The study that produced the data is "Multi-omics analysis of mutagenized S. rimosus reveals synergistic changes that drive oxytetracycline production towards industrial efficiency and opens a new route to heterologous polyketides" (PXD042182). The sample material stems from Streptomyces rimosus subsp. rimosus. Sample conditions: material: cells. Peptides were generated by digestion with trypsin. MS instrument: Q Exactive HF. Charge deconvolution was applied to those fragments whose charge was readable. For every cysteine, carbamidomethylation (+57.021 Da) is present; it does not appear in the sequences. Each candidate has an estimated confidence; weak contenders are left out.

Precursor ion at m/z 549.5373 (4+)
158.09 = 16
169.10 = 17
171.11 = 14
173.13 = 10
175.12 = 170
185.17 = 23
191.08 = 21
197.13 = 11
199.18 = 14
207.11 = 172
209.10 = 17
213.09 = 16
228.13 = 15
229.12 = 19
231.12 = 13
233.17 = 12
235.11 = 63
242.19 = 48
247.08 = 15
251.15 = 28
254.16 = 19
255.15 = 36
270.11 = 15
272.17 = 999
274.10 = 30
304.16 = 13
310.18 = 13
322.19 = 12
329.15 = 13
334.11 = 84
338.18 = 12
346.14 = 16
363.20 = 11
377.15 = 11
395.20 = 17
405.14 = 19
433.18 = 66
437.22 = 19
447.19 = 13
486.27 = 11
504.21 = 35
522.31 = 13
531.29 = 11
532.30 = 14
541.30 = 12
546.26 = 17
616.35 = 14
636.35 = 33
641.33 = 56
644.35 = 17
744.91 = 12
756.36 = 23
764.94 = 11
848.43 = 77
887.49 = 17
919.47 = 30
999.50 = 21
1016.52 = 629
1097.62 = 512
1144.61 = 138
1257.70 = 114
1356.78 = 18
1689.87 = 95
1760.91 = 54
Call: YASDMVLKPAPDRPLPGDPR
Confidence in the match: probable
Molecular formula: C97H155N27O29S; Bonds covered: 6 of 19; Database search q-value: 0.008; Organism: Streptomyces rimosus; Observed mass: 2194.120 Da
Explained peaks:
- 158.09: y1-NH3
- 169.10: int. PA
- 175.12: y1
- 207.11: a2
- 213.09: int. PD
- 231.12: int. MV
- 235.11: b2
- 242.19: int. LK
- 247.08: int. DM
- 255.15: y2-NH3
- 270.11: int. PGD
- 272.17: y2
- 274.10: int. ASD
- 334.11: int. SDM
- 346.14: int. DMV
- 433.18: int. SDMV
- 636.35: y6-H2O
- 644.35: y12^2
- 764.94: y14^2
- 1016.52: y19^2